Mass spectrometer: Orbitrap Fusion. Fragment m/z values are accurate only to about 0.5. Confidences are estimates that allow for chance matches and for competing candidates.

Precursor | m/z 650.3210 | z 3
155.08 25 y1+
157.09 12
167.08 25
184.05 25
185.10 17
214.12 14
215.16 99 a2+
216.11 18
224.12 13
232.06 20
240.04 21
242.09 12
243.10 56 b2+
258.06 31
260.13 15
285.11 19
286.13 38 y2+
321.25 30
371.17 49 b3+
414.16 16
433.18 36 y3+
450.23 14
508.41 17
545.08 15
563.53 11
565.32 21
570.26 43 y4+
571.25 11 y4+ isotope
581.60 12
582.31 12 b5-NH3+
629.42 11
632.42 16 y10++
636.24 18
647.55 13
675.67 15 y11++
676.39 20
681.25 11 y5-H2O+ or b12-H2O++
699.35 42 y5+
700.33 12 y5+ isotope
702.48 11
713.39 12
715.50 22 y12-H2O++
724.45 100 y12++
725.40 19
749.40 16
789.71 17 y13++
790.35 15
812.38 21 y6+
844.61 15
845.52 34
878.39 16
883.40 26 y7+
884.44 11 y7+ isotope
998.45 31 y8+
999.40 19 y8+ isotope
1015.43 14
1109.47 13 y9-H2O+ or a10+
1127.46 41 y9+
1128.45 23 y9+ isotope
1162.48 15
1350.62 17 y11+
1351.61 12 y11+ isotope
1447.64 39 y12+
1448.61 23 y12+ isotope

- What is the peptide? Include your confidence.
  {"LEQMPSK[+8.0142]EDAIEHFMK[+8.0142]": 0.99}

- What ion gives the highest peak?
  m/z 724.45 = y12++; the last 12 residues (PSKEDAIEHFMK), charge 2+.